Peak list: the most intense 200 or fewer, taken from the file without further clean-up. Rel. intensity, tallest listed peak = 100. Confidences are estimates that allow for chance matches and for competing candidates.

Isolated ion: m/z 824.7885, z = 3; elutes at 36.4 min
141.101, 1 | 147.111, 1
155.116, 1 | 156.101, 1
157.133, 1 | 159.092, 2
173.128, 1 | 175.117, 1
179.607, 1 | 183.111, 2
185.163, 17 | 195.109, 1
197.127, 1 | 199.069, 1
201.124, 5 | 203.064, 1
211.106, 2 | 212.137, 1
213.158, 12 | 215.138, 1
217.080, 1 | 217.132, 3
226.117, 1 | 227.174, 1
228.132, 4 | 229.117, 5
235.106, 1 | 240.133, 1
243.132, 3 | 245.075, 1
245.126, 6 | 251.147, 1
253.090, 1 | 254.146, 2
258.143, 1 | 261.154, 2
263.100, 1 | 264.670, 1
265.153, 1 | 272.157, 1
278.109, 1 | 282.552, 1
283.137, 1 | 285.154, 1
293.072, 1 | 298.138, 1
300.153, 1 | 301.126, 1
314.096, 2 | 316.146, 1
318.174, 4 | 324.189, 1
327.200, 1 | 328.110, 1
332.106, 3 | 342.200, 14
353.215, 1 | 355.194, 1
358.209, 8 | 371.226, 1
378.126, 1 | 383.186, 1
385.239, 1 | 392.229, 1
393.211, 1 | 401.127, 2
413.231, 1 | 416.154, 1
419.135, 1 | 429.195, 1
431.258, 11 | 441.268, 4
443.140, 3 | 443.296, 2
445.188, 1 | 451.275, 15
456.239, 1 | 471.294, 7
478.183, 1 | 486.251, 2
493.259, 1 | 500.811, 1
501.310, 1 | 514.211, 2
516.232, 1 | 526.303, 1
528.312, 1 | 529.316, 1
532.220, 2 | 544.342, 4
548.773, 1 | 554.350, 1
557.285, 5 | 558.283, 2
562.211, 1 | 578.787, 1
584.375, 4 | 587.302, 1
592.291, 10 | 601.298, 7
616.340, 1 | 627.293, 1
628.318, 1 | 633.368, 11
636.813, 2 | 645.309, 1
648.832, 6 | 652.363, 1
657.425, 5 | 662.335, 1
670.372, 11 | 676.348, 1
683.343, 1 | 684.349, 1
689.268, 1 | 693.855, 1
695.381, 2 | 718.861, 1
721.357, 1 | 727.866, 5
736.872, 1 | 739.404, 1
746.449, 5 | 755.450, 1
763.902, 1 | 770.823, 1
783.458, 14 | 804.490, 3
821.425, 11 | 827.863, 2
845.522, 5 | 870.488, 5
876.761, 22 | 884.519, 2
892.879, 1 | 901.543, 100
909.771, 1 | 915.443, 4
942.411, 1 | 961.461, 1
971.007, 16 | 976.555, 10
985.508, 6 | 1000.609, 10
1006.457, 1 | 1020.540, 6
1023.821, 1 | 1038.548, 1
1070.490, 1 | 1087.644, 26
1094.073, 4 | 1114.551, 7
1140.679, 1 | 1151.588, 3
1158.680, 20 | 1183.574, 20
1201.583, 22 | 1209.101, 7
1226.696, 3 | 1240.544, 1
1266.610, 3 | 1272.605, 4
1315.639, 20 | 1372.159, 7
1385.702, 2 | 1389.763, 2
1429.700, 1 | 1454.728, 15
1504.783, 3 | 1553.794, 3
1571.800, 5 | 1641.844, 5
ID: KELDALLSDESLASVPFLILGNK (near certain, 99%)
Mods: none | Elemental formula: C112H186N26O36 | Monoisotopic mass: 2471.3523 Da | Explained intensity: 62% | Bonds covered: 21 of 22 | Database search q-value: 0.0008 | From protein: Small COPII coat GTPase SAR1A (SAR1A, O04834) | Neutral mass: 2471.344 Da | Order taken from the database: K1-E2
Labelled peaks: 901.543 -> y8 | 1087.644 -> y10 | 1201.583 -> b11 | 1183.574 -> b11-H2O | 1158.680 -> y11 | 451.275 -> y8++ | 1454.728 -> b14-H2O | 783.458 -> b7 | 670.372 -> b6 | 431.258 -> y4 | 592.291 -> b11-H2O++ | 1000.609 -> y9 | 358.209 -> internal PFL | 1114.551 -> b10 | 601.298 -> b11++ | 471.294 -> internal PFLI | 245.126 -> internal PF | 985.508 -> b9 | 648.832 -> b12-H2O++ | 201.124 -> internal LS | 870.488 -> b8 | 557.285 -> b5 | 657.425 -> y6 | 229.117 -> internal LD | 1571.800 -> b15 | 727.866 -> b14-H2O++ | 318.174 -> y3 | 544.342 -> y5 | 584.375 -> internal PFLIL | 217.132 -> internal PF-CO | 332.106 -> internal SDE | 1553.794 -> b15-H2O | 804.490 -> y7 | 243.132 -> internal EL | 486.251 -> b4 | 884.519 -> y8-NH3 | 183.111 -> internal LS-H2O | 314.096 -> internal SDE-H2O | 254.146 -> internal SLA-H2O | 1385.702 -> b13 | 261.154 -> y2 | 245.075 -> internal DE | 300.153 -> internal LDA | 371.226 -> b3 | 240.133 -> b2-H2O | 173.128 -> internal LS-CO | 227.174 -> internal LL | 203.064 -> internal SD | 736.872 -> b14++ | 419.135 -> internal SDES | 147.111 -> y1 | 258.143 -> b2 | 199.069 -> internal ES-H2O | 217.080 -> internal ES | 1140.679 -> y11-H2O | 548.773 -> b10-H2O++ | 355.194 -> internal ASVP | 445.188 -> internal LSDE | 353.215 -> b3-H2O | 652.363 -> b6-H2O | 215.138 -> internal EL-CO | 392.229 -> b7++ | 429.195 -> internal ELDA | 316.146 -> internal LSD | 493.259 -> b9++ | 500.811 -> y9++ | 272.157 -> internal SLA | 298.138 -> internal LSD-H2O | 385.239 -> internal ALLS | 197.127 -> internal VP | 285.154 -> internal LGN
Likely also present: VIEVINPDDDFVWIHDYHLMVLPTFLR, charge 4, m/z 824.93; its peaks: 175.117 -> y1 | 213.158 -> b2 | 342.200 -> b3 | 441.268 -> b4 | 554.350 -> b5 | 633.368 -> y5 | 746.449 -> y6 | 845.522 -> y7 | 976.555 -> y8 | 1226.696 -> y10 | 1389.763 -> y11 | 1504.783 -> y12 | 1641.844 -> y13

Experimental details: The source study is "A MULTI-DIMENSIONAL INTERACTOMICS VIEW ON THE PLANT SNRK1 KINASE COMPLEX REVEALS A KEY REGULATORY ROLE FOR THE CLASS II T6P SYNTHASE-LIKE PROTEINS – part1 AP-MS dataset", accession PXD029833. Source organism: Arabidopsis thaliana. Protein cleavage by trypsin.